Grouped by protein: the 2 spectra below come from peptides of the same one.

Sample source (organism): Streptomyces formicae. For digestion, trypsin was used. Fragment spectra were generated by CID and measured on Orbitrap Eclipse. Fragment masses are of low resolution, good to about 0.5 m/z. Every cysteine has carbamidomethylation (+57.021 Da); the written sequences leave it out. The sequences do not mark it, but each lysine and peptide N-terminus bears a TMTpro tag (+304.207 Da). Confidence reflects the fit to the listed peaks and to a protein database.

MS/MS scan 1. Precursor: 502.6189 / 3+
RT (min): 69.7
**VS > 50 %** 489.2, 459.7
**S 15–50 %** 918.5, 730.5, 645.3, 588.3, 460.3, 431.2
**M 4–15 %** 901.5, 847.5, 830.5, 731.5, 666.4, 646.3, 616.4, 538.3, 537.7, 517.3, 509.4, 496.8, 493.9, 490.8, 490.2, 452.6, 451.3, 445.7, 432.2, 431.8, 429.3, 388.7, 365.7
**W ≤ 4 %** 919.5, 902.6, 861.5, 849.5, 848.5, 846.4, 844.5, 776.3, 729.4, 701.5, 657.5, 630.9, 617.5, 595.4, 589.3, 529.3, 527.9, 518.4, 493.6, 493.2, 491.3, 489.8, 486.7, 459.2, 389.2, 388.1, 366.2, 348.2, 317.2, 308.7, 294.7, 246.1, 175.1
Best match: IVVNMGVGDAAR, probability 99%
Annotation: {"175.1": "y1", "246.1": "y2", "294.7": "y6^2", "317.2": "y3", "365.7": "b4^2", "388.7": "y8^2", "431.2": "b5^2", "432.2": "y4", "445.7": "y9^2", "459.7": "b6^2", "489.2": "y5", "496.8": "parent-H2O^3", "509.4": "b7^2", "517.3": "b2", "518.4": "b2 13C", "537.7": "b8^2", "588.3": "y6 or a3", "616.4": "b3", "617.5": "b3 13C", "630.9": "b10^2", "645.3": "y7", "646.3": "y7 13C", "666.4": "b11^2", "730.5": "b4", "731.5": "b4 13C", "776.3": "y8", "844.5": "b5-NH3", "861.5": "b5", "901.5": "b6-NH3", "902.6": "b6-NH3 13C", "918.5": "b6", "919.5": "b6 13C"}

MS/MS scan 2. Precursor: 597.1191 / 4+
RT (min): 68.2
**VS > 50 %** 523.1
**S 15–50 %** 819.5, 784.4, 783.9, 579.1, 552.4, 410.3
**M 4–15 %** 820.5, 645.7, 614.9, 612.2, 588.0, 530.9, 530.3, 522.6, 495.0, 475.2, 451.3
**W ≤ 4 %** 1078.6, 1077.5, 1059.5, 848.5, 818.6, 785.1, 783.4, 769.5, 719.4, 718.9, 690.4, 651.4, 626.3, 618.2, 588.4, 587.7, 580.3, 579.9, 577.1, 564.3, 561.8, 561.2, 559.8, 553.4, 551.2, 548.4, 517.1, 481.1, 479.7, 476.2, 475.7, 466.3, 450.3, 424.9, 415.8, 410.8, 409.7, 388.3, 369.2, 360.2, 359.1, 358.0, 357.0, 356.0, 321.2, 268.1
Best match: DLTTITGQKPAVTK, probability 99%
Annotation: {"410.3": "y5^2", "451.3": "y1", "523.1": "b9^3", "552.4": "y2", "553.4": "y2 13C", "651.4": "y3", "690.4": "y7^2", "718.9": "y8^2", "783.9": "b9^2", "819.5": "y5", "820.5": "y5 13C", "848.5": "b5"}

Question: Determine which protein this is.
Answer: Large ribosomal subunit protein uL5 (rplE, A0ABY3WDW5).

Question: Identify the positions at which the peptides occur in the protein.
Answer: IVVNMGVGDAAR (39-50), DLTTITGQKPAVTK (61-74).

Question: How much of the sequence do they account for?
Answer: Out of 185 residues, 26; that is 14%.